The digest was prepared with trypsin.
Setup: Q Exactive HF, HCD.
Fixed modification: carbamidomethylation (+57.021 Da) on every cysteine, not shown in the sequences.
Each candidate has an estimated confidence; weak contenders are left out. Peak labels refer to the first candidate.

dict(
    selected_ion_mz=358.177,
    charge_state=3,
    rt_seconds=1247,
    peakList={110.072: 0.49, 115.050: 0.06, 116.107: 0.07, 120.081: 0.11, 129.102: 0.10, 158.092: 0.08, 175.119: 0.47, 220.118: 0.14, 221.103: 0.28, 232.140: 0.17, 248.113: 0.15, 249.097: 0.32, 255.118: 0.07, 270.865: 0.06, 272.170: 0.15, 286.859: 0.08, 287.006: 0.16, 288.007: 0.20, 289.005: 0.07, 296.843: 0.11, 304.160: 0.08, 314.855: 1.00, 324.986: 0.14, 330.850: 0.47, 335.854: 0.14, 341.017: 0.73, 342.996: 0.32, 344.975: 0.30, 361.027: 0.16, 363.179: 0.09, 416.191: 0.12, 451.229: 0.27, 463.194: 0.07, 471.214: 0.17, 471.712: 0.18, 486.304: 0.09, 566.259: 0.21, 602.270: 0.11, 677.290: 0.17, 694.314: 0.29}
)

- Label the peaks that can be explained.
  * 175.119 = y1 +R
* 304.160 = y2 +E
* 451.229 = y3 +F
* 566.259 = y4 +D
* 694.314 = y5 +Q
* 416.191 = y6²⁺ +H
* 158.092 = y1-NH3
* 677.290 = y5-NH3
* 471.214 = y7-H2O²⁺
* 110.072 = imm(H)
* 120.081 = imm(F)
* 471.712 = y7-H2O²⁺ isotope

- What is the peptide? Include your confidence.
  IQHQDFER (99%)

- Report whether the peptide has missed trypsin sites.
  There are none.

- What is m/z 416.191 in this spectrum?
  The annotation at m/z 416.191 is y6²⁺, which stands for the last 6 residues (HQDFER), charge 2+.